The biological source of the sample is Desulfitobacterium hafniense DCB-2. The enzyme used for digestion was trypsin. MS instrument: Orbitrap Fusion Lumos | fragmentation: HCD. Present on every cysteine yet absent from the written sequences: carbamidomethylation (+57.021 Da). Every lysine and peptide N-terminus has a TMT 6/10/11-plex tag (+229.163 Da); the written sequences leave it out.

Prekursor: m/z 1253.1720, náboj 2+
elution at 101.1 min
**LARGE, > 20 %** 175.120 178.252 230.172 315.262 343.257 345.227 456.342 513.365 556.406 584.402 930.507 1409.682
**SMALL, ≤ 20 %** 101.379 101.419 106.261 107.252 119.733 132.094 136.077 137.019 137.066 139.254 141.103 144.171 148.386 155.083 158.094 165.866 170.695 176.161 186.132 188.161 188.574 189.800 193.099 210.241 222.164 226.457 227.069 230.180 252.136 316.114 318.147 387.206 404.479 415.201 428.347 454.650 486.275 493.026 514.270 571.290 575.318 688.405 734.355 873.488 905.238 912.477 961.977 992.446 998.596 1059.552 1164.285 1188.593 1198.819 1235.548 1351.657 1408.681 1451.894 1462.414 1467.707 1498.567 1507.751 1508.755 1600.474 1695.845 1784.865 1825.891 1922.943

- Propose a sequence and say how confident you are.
  LIGAPPGYVGYEEGGQLTEAVR, 99%

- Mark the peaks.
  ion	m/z
b3	513.37
b1	343.26
tag ion	230.17
b4	584.40
a1	315.26
a4	556.41
b2	456.34
y9	930.51
y1	175.12
y3	345.23
y13 isotope	1409.68
y13	1408.68
internal PG	155.08
internal PGY	318.15
internal PPG	252.14
y10	1059.55
a2	428.35
internal PPGY	415.20
y14 isotope	1508.76
internal PPGYV	514.27
y12	1351.66
y11	1188.59
immonium Y	136.08
y14	1507.75
y1-NH3	158.09
y5	575.32
y8	873.49
internal PPGYVG	571.29
b8	998.60
y6	688.41
internal EEG	316.11

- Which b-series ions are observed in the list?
  b1, b2, b3, b4 and b8.